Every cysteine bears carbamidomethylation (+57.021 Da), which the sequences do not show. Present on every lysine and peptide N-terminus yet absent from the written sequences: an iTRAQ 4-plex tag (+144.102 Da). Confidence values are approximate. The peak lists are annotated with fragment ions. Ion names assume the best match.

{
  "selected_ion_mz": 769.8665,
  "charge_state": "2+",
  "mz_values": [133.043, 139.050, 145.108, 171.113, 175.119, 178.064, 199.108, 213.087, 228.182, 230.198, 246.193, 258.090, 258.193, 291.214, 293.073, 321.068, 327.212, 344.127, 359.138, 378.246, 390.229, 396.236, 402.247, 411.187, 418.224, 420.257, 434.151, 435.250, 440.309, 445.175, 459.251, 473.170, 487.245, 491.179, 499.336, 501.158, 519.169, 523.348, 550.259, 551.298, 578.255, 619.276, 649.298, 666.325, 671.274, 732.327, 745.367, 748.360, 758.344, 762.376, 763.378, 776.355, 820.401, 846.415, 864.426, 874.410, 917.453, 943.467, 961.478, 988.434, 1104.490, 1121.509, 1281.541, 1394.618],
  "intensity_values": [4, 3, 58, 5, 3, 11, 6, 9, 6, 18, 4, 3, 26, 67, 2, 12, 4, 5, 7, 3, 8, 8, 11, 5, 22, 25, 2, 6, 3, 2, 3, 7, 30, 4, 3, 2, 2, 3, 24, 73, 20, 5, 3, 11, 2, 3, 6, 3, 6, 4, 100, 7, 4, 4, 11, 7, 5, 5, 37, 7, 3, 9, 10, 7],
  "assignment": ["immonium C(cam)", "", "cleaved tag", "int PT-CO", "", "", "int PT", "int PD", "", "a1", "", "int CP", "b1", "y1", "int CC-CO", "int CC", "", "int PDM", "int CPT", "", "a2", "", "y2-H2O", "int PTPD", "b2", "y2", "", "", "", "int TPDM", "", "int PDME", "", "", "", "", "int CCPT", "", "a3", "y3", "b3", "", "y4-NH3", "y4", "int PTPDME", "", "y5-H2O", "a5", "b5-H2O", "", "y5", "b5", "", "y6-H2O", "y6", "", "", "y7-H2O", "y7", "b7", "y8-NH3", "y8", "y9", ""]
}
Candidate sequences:
1) ICCPTPDMEK, very strong, 99%
PTMs: only the fixed ones
Chemical formula: C58[13C]6H107N15[15N]2O20S3
Calculated mass: 1537.7182 Da
Error: +0.1 ppm
Bond coverage: 9 of 9
Organism: Mus musculus
Neutral mass: 1537.718 Da
Residues the ladder does not order: none

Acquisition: The sample was prepared from Mus musculus. Sample conditions: material: sperm; itraq mix: Cmtm4 knockout and wild type. Proteins were digested with trypsin. The instrument used was Q Exactive.